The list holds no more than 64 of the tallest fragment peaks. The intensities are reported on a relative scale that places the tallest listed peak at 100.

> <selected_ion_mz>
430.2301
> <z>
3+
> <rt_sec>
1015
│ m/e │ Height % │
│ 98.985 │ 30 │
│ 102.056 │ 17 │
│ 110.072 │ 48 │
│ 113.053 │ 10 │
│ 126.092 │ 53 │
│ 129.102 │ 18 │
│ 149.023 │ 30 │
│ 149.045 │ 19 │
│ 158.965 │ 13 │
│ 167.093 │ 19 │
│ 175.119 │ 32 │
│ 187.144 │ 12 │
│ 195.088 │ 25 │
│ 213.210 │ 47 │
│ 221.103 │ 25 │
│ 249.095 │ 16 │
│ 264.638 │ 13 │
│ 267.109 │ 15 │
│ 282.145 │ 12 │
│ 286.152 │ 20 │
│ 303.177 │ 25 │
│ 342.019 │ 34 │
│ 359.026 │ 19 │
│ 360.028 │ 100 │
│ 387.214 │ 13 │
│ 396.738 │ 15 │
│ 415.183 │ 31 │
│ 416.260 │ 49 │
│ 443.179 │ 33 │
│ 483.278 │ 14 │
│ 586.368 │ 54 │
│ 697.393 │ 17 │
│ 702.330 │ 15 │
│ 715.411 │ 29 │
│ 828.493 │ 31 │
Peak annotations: 586.368 y4; 126.092 imm(K(ac)-NH3); 416.260 y3; 110.072 imm(H); 443.179 b4-H2O; 175.119 y1; 828.493 y6; 715.411 y5; 303.177 y2; 195.088 int(HG); 286.152 y2-NH3; 167.093 int(HG-CO); 697.393 y5-H2O; 102.056 a1; 249.095 b2-H2O; 267.109 b2; 483.278 y7^2+; 387.214 y9^3+
Best hit: EHGHLEK[+42.0106]LQR [0.99]
Modifications: acetylation on K7; Elemental formula: C55H89N19O17; Bond coverage: 9 of 9; Protein's organism: Mus musculus; Measured neutral mass: 1287.668 Da; Stretches of unproven order: none

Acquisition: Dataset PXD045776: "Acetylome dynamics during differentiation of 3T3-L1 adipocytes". Sample source (organism): Mus musculus. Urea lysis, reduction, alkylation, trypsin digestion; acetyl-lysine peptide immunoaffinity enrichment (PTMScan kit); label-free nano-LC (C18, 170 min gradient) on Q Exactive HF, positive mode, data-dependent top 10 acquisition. Conditions of this sample: strain: 3T3-L1; material: differentiating adipocyte cells; extract: acetyl-lysine peptide immunoaffinity enrichment. The protease used was trypsin. Source instrument: Q Exactive HF.